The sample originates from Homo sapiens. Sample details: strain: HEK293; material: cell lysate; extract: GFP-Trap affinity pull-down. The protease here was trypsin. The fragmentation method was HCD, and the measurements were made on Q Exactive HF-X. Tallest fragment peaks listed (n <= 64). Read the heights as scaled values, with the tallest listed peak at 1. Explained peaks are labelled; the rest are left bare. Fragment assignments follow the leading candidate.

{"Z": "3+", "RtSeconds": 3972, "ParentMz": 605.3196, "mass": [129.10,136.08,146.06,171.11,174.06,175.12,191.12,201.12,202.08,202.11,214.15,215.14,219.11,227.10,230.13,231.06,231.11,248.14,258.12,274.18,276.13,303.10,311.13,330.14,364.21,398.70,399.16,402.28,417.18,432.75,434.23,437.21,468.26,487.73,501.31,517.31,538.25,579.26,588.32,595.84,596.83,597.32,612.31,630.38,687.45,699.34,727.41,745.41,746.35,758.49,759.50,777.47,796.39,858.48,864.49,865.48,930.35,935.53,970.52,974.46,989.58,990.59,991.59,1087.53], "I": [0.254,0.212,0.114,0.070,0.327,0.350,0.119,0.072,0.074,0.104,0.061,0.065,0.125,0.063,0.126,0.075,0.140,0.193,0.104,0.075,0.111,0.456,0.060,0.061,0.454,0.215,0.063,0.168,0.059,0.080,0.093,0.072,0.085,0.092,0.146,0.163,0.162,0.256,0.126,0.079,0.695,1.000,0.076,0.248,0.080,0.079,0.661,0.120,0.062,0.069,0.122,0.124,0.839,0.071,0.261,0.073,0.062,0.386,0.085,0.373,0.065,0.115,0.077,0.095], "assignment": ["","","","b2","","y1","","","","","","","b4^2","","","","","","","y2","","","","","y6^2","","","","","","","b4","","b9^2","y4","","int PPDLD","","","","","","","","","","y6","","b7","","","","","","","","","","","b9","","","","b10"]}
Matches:
1) LGEHPPDLDLPENLVR	99%
Backbone bonds with an ion: 8 of 15; Source protein: Phosphoribosylformylglycinamidine synthase (PFAS, O15067); Cleavage: one end was not made by the enzyme; Residues whose order the peaks leave open: L1-G2, E3-H4, P5-D7, L8-D9, P11-E12, N13-L14